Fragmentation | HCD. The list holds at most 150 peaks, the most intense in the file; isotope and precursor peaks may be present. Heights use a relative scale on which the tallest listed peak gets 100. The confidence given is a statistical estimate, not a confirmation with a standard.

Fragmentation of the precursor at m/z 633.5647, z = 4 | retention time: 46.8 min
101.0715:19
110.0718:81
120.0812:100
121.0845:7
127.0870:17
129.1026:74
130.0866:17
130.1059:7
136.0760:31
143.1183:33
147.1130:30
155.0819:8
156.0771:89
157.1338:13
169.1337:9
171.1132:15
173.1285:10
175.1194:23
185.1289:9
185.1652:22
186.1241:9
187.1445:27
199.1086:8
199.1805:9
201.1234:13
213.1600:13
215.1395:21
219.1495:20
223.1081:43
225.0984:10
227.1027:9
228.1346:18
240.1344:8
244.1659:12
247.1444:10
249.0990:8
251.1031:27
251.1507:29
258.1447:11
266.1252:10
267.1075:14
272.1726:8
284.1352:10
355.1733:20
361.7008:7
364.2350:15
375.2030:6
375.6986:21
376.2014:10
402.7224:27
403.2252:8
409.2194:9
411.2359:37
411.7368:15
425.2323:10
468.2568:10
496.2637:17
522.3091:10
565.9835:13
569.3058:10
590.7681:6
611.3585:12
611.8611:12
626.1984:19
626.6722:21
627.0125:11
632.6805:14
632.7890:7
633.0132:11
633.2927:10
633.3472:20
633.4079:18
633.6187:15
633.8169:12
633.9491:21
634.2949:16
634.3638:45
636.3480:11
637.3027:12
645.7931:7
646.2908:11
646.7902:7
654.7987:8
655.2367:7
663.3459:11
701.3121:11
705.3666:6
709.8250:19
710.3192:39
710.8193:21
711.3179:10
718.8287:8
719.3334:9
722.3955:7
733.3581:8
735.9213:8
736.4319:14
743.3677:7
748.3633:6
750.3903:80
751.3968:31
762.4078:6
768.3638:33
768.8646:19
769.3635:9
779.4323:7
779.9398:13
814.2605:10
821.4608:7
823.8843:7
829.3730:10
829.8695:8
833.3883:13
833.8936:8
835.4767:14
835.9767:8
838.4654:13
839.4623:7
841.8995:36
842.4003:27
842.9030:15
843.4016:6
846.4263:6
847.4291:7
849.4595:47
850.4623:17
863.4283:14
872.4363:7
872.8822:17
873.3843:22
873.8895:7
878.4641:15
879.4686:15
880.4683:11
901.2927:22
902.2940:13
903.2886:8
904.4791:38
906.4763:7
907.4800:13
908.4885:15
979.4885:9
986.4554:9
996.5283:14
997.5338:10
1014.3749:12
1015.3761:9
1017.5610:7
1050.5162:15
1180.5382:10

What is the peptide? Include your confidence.
1) LASHLNNVFVQQGHDQSSTLAQH [almost certain]

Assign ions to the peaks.
  156.08 y1
  284.14 y2
  355.17 y3
  468.26 y4
  569.31 y5
  743.37 y7
  986.46 y9
  1180.54 y11
  590.77 y11^2
  654.80 y12^2
  718.83 y13^2
  768.36 y14^2
  841.90 y15^2
  185.13 b2
  409.22 b4
  522.31 b5
  636.35 b6
  750.39 b7
  375.70 b7^2
  849.46 b8
  425.23 b8^2
  996.53 b9
  266.13 y2-H2O
  267.11 y2-NH3
  645.79 y12-H2O^2
  646.29 y12-NH3^2
  709.83 y13-H2O^2
  710.32 y13-NH3^2
  833.39 y15-NH3^2
  733.36 b7-NH3
  157.13 a2
  244.17 a3
  722.40 a7
  821.46 a8
  187.14 int. TL-CO
  215.14 int. TL
  219.15 int. VF-CO
  225.10 int. SH
  228.13 int. LN
  247.14 int. VF
  251.15 int. HL
  375.20 int. FVQ
  101.07 immonium Q
  110.07 immonium H
  120.08 immonium F
  121.08 immonium F isotope
  376.20 b7^2 isotope
  646.79 y12-NH3^2 isotope
  710.82 y13-NH3^2 isotope
  711.32 y13-NH3^2 2nd isotope
  719.33 y13^2 isotope
  751.40 b7 isotope
  768.86 y14^2 isotope
  769.36 y14^2 2nd isotope
  833.89 y15-NH3^2 isotope
  842.40 y15^2 isotope
  842.90 y15^2 2nd isotope
  843.40 y15^2 3rd isotope
  850.46 b8 isotope
  997.53 b9 isotope

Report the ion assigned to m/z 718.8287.
The peak at m/z 718.8287 is y13^2: the last 13 residues (QQGHDQSSTLAQH), charge 2+.

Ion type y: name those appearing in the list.
y1, y2, y3, y4, y5, y7, y9, y11, y12, y13, y14 and y15.

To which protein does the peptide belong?
Exocyst complex component 1 (EXOC1, Q9NV70), residues 347 to 369.